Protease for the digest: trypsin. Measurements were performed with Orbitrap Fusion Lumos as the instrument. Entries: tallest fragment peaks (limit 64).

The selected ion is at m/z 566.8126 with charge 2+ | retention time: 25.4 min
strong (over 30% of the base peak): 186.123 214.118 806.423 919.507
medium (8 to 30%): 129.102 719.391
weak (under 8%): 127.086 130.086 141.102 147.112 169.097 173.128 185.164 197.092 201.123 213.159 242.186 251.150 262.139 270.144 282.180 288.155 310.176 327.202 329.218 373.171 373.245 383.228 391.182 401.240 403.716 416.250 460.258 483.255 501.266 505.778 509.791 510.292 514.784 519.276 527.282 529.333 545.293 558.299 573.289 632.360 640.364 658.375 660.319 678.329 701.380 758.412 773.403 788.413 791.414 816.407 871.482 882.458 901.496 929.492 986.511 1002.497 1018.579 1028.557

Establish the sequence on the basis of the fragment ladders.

Precursor: m/z 566.8126; charge: 2+; neutral mass: 1131.611 Da.

y ions in order from the C-terminus, measured from water plus a proton (19.018):
y1 147.112: +128.094 = K
y2 262.139: +115.027 = D
y3 391.182: +129.043 = E
y4 519.276: +128.094 = K
y5 632.360: +113.084 = L/I
y6 719.391: +87.031 = S
y7 806.423: +87.032 = S
y8 919.507: +113.084 = L/I
y9 1018.579: +99.072 = V
Between the last y ion and the whole peptide (MH+): 114.04 = N

Here is the b series, read from the N-terminus and starting from a proton (1.007):
b2 214.118: +213.111 = possibly G + R, or N + V
b3 327.202: +113.084 = L/I
b5 501.266: +174.064 = possibly S + S
b? 871.482: +370.216 = a stretch of undetermined residues
b? 986.511: +115.029 = D
Subtracting water and the last b ion from MH+: 128.10 = K

NVISSLKEDK matches; calculated mass 1131.614 Da. The steps do not tell L from I, so the letters chosen there are not shown by the ladders.

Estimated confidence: almost certain, 99%
Peaks accounted for:
| m/z | ion |
|---|---|
| 129.102 | y1-18 |
| 130.086 | y1-17 |
| 147.112 | y1 |
| 173.128 | int IS-28 |
| 185.164 | int VI-28 |
| 186.123 | a2 |
| 197.092 | b2-17 |
| 201.123 | int IS |
| 213.159 | int VI |
| 214.118 | b2 |
| 242.186 | int LK |
| 262.139 | y2 |
| 270.144 | int ISS-18 |
| 288.155 | int ISS |
| 310.176 | b3-17 |
| 327.202 | b3 |
| 329.218 | int SLK |
| 373.171 | y3-18 |
| 391.182 | y3 |
| 401.240 | int ISSL |
| 403.716 | y7^2+ |
| 416.250 | int SSLK |
| 460.258 | y8^2+ |
| 483.255 | b5-18 |
| 501.266 | b5 |
| 509.791 | y9^2+ |
| 510.292 | y9^2+ isotope |
| 519.276 | y4 |
| 558.299 | parent-17^2+ |
| 632.360 | y5 |
| 701.380 | y6-18 |
| 719.391 | y6 |
| 788.413 | y7-18 |
| 806.423 | y7 |
| 871.482 | b8 |
| 901.496 | y8-18 |
| 919.507 | y8 |
| 986.511 | b9 |
| 1018.579 | y9 |